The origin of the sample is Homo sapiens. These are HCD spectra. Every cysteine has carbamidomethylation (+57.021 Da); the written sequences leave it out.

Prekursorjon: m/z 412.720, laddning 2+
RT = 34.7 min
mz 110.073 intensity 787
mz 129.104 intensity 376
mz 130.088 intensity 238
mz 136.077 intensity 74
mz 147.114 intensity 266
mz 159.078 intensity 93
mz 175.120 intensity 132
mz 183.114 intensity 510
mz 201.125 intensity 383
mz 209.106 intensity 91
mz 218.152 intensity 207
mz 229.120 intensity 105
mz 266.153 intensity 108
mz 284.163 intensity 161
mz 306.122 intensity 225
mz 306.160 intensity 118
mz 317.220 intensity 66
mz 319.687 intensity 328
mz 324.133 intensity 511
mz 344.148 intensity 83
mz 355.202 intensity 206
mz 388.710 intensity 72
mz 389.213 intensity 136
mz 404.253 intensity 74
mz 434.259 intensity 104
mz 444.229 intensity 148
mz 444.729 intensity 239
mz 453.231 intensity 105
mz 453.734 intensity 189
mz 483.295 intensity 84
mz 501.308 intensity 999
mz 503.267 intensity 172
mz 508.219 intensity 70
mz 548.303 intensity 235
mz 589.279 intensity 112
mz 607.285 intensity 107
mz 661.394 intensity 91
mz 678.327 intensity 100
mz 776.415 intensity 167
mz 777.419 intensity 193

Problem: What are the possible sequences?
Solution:
#1 DAHPSVAK (99%)

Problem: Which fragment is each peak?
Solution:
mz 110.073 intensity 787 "imm(H)"
mz 129.104 intensity 376 "y_1-18"
mz 130.088 intensity 238 "y_1-17"
mz 136.077 intensity 74 "?"
mz 147.114 intensity 266 "y_1"
mz 159.078 intensity 93 "a_2"
mz 175.120 intensity 132 "?"
mz 183.114 intensity 510 "?"
mz 201.125 intensity 383 "y_2-17"
mz 209.106 intensity 91 "int AH"
mz 218.152 intensity 207 "y_2"
mz 229.120 intensity 105 "?"
mz 266.153 intensity 108 "int PSV-18"
mz 284.163 intensity 161 "int PSV"
mz 306.122 intensity 225 "b_3-18"
mz 306.160 intensity 118 "int AHP"
mz 317.220 intensity 66 "y_3"
mz 319.687 intensity 328 "y_6^2"
mz 324.133 intensity 511 "b_3"
mz 344.148 intensity 83 "?"
mz 355.202 intensity 206 "int PSVA"
mz 388.710 intensity 72 "?"
mz 389.213 intensity 136 "?"
mz 404.253 intensity 74 "y_4"
mz 434.259 intensity 104 "?"
mz 444.229 intensity 148 "?"
mz 444.729 intensity 239 "?"
mz 453.231 intensity 105 "?"
mz 453.734 intensity 189 "?"
mz 483.295 intensity 84 "y_5-18"
mz 501.308 intensity 999 "y_5"
mz 503.267 intensity 172 "?"
mz 508.219 intensity 70 "b_5"
mz 548.303 intensity 235 "?"
mz 589.279 intensity 112 "b_6-18"
mz 607.285 intensity 107 "b_6"
mz 661.394 intensity 91 "?"
mz 678.327 intensity 100 "b_7"
mz 776.415 intensity 167 "?"
mz 777.419 intensity 193 "?"

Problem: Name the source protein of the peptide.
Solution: BAG family molecular chaperone regulator 5 (BAG5, Q9UL15), residues 178 to 185.

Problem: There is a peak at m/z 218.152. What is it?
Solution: Peak at m/z 218.152, assigned y_2: the last 2 residues (AK), charge 1+.

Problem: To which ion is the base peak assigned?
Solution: At m/z 501.308: y_5, corresponding to the last 5 residues (PSVAK), charge 1+.

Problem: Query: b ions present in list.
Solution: b3, b5, b6 and b7.